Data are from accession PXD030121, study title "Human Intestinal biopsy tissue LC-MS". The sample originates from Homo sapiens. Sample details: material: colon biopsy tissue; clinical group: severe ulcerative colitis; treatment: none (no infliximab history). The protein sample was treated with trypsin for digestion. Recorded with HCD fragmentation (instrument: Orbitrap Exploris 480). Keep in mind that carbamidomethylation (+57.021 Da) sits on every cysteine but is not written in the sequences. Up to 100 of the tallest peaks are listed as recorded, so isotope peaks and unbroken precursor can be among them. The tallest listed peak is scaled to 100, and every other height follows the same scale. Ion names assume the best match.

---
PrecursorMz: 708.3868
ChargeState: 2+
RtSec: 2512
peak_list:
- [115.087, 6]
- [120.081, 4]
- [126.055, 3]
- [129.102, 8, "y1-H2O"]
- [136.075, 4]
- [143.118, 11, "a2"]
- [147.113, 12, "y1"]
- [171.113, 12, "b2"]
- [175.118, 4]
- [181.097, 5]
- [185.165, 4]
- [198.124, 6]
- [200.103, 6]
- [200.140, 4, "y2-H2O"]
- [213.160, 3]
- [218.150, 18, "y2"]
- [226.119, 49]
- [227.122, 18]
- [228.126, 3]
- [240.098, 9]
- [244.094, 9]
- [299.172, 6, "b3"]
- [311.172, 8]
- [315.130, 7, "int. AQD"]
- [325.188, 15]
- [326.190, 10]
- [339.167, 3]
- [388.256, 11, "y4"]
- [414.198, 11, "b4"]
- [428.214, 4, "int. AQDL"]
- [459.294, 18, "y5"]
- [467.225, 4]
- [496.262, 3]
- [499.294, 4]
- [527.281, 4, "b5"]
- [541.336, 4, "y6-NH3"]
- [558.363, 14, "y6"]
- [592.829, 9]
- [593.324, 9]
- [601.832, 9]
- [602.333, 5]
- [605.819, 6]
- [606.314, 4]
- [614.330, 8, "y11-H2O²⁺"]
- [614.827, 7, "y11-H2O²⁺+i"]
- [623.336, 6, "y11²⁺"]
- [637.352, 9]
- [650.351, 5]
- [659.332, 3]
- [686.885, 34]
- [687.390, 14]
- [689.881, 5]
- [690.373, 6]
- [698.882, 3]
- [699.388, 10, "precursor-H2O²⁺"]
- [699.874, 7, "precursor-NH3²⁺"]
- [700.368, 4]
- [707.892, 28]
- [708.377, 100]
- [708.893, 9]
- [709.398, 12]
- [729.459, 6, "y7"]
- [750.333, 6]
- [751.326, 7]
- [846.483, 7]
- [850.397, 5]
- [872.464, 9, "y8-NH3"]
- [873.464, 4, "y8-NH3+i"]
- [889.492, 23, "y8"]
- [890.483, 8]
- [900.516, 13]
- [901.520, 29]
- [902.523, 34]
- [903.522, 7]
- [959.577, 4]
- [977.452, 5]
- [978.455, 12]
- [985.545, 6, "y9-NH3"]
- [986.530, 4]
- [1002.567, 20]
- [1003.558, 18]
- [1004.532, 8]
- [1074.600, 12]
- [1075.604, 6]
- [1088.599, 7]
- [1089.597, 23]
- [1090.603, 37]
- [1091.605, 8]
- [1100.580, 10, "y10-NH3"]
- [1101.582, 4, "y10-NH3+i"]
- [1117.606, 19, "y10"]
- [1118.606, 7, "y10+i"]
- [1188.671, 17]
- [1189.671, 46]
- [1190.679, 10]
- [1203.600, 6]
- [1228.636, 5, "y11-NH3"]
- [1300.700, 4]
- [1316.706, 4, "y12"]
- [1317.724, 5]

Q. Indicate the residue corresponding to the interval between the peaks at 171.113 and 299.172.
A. The match is glutamine (Q): gap 128.059, residue mass 128.059.

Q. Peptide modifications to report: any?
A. Yes. Modification list: carbamylation on K7.

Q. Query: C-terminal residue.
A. The residue is lysine (K).

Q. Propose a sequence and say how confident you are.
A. VAQDLCK(+43.01)VAGIAK
Confidence in the match: 90%

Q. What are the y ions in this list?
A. y1, y2, y4, y5, y6, y7, y8, y10, y11 and y12.